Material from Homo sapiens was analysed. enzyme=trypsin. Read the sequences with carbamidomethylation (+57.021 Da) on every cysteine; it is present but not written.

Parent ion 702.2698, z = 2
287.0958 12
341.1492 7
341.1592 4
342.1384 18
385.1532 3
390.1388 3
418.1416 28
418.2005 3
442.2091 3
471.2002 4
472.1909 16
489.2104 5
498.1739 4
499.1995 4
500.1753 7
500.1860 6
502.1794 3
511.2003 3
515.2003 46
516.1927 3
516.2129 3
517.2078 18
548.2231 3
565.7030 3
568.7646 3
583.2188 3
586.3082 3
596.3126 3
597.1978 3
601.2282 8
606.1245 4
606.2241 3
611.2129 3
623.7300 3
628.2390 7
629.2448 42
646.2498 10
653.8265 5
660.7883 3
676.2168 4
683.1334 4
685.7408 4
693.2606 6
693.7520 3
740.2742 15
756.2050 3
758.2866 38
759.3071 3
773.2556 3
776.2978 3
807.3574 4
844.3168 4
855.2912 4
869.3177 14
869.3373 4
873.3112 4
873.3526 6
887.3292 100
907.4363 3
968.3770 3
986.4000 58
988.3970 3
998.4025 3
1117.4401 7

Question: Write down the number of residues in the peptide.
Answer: Length: 11 residues.

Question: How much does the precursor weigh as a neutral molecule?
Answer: By the relation M = (m/z − 1.00728) × 2, M is 1402.525 Da.

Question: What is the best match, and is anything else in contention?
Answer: {"DGNMVEENPY(ph)R": 0.99}

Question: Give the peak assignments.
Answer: 287.10 -> b3; 418.14 -> b4; 489.21 -> a5; 498.17 -> y3-NH3; 499.20 -> b5-H2O; 500.19 -> b5-NH3; 515.20 -> y3; 517.21 -> b5; 628.24 -> b6-H2O; 629.24 -> y4; 646.25 -> b6; 693.26 -> parent-H2O++; 693.75 -> parent-NH3++; 740.27 -> y5-H2O; 758.29 -> y5; 869.32 -> y6-H2O; 887.33 -> y6; 968.38 -> b9-H2O; 1117.44 -> y8